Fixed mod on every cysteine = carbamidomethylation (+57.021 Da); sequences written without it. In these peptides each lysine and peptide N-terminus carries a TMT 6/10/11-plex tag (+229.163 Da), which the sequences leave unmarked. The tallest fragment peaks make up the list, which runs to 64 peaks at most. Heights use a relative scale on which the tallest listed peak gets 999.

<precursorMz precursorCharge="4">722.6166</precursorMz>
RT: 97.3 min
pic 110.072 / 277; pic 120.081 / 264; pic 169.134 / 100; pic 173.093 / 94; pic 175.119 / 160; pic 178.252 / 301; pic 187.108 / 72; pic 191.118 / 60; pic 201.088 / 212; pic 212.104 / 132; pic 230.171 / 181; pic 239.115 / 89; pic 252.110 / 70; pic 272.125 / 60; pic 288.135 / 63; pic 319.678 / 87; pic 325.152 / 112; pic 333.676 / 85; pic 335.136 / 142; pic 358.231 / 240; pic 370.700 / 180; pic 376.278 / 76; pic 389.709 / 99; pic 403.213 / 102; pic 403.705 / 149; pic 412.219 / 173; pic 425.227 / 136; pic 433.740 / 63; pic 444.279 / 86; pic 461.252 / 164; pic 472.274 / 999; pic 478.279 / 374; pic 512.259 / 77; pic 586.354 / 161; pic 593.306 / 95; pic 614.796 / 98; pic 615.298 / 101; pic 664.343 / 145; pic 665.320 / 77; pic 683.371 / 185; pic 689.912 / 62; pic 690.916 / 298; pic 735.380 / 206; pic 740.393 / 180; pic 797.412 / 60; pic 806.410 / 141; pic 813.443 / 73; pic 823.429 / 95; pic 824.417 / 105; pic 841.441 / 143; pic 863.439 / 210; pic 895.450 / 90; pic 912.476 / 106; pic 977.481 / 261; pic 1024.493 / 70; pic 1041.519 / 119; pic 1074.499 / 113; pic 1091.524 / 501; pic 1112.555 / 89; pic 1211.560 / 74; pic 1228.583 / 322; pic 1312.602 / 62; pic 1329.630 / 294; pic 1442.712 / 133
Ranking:
1. QNPNGTAEAFSVLTHNNGAAADW(kyn)LR, probability 90%
Mods: oxidation to kynurenine on W23; Molecular formula: C121[13C]4H192N37[15N]O41; Calculated mass: 2886.4212 Da; Precursor mass error: +5.6 ppm; Explained intensity: 75%; Protein's organism: Desulfitobacterium hafniense; Measured neutral mass: 2886.437 Da; Order taken from the database: P3-N4, F10-V12, W23-L24
Annotation:
H immonium	110.072
F immonium	120.081
TA internal	173.093
y1	175.119
SV internal	187.108
AE internal	201.088
NP internal	212.104
intact tag	230.171
TH internal	239.115
HN internal	252.110
AEA internal	272.125
b1	358.231
a2	444.279
y3-NH3	461.252
b2	472.274
y3	478.279
y4	593.306
y11++	614.796
y11++ M+1	615.298
y5	664.343
y12++	665.320
b4	683.371
y6	735.380
b5	740.393
y7	806.410
a6	813.443
b6-H2O	823.429
b6-NH3	824.417
b6	841.441
y8	863.439
b7-NH3	895.450
b7	912.476
y9	977.481
b8-NH3	1024.493
b8	1041.519
y10-NH3	1074.499
y10	1091.524
b9	1112.555
y11-NH3	1211.560
y11	1228.583
y12-NH3	1312.602
y12	1329.630
y13	1442.712

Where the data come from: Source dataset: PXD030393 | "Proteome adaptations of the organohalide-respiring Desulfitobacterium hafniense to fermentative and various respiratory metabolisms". Derived from Desulfitobacterium hafniense DCB-2. Digest: trypsin. MS2 spectra: HCD, acquired on Orbitrap Fusion Lumos.